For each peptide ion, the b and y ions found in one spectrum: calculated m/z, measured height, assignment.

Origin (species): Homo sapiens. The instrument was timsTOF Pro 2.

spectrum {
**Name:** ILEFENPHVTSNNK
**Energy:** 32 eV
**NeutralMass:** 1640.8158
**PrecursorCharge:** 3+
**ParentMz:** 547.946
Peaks
227.175,"28" "b2"
375.199,"32" "y3"
400.206,"64" "y7²⁺"
448.733,"32" "y8²⁺"
462.231,"37" "y4"
540.280,"41" "b9²⁺"
563.278,"67" "y5"
570.276,"100" "y10²⁺"
643.810,"35" "y11²⁺"
662.347,"39" "y6"
691.341,"3" "b12²⁺"
708.331,"55" "y12²⁺"
764.873,"46" "y13²⁺"
799.406,"29" "y7"
896.458,"51" "y8"
1010.501,"41" "y9"
1139.544,"31" "y10"
1286.612,"39" "y11"
}

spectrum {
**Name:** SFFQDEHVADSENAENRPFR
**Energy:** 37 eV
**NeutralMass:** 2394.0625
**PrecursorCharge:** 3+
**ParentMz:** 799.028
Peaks
235.108,"87" "b2"
288.174,"88" "y4²⁺"
445.236,"54" "y7²⁺"
502.257,"77" "y8²⁺"
610.294,"100" "y10²⁺"
625.262,"30" "b5"
667.808,"85" "y11²⁺"
752.861,"65" "y13²⁺"
754.304,"35" "b6"
789.329,"71" "b14²⁺"
821.390,"7" "y14²⁺"
885.911,"43" "y15²⁺"
891.363,"38" "b7"
943.425,"96" "y16²⁺"
1007.454,"63" "y17²⁺"
1080.988,"50" "y18²⁺"
1154.522,"56" "y19²⁺"
}

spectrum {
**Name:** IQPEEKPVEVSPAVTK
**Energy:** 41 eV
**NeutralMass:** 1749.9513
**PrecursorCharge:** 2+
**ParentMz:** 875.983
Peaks
248.160,"54" "y2"
347.229,"83" "y3"
515.319,"100" "y5"
597.288,"94" "b5"
602.351,"83" "y6"
725.383,"71" "b6"
822.436,"71" "b7"
830.462,"59" "y8"
1026.583,"60" "y10"
1149.615,"64" "b10"
1154.678,"17" "y11"
}

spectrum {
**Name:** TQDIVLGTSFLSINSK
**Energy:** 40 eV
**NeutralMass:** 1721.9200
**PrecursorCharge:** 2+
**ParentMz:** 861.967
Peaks
345.140,"92" "b3"
348.188,"58" "y3"
458.225,"100" "b4"
557.293,"79" "b5"
661.388,"91" "y6"
670.377,"59" "b6"
808.456,"64" "y7"
895.488,"74" "y8"
1053.557,"40" "y10"
1166.642,"52" "y11"
1265.710,"49" "y12"
}

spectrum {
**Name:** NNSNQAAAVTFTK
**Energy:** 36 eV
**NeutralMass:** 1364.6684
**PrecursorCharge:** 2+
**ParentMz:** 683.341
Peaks
229.093,"77" "b2"
496.277,"80" "y4"
558.227,"56" "b5"
595.345,"33" "y5"
666.382,"75" "y6"
737.419,"48" "y7"
771.338,"62" "b8"
808.456,"100" "y8"
936.515,"53" "y9"
1050.558,"45" "y10"
1137.590,"43" "y11"
}

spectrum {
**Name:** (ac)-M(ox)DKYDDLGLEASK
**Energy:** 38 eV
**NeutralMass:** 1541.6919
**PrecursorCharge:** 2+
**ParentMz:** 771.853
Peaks
305.182,"71" "y3"
433.175,"34" "b3"
434.225,"49" "y4"
547.309,"75" "y5"
596.238,"54" "b4"
604.330,"65" "y6"
711.265,"68" "b5"
717.414,"77" "y7"
826.292,"85" "b6"
832.441,"72" "y8"
947.468,"100" "y9"
1110.531,"48" "y10"
1309.562,"68" "b11"
1353.653,"40" "y12"
1396.594,"57" "b12"
}

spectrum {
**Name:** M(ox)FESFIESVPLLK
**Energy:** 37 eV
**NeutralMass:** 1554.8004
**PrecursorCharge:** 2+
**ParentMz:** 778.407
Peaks
295.111,"80" "b2"
373.281,"35" "y3"
424.154,"47" "b3"
470.334,"100" "y4"
511.186,"44" "b4"
569.402,"33" "y5"
656.434,"27" "y6"
658.254,"30" "b5"
771.338,"28" "b6"
785.477,"28" "y7"
898.561,"37" "y8"
900.381,"37" "b7"
987.413,"26" "b8"
1045.629,"29" "y9"
1132.661,"22" "y10"
1183.534,"20" "b10"
1261.704,"3" "y11"
}

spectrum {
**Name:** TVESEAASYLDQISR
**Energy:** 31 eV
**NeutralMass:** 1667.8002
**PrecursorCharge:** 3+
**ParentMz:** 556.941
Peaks
366.206,"70" "y6²⁺"
375.235,"100" "y3"
503.294,"75" "y4"
546.241,"54" "b5"
618.321,"80" "y5"
670.328,"42" "y12²⁺"
688.315,"36" "b7"
731.405,"62" "y6"
775.347,"69" "b8"
894.468,"24" "y7"
981.500,"61" "y8"
1052.537,"21" "y9"
1123.574,"41" "y10"
}

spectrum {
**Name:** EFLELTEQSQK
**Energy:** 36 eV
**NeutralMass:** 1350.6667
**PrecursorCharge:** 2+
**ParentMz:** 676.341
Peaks
277.118,"62" "b2"
362.203,"51" "y3"
390.202,"69" "b3"
490.262,"71" "y4"
519.245,"24" "b4"
619.305,"29" "y5"
632.329,"8" "b5"
720.352,"100" "y6"
833.436,"88" "y7"
962.479,"55" "y8"
1075.563,"36" "y9"
}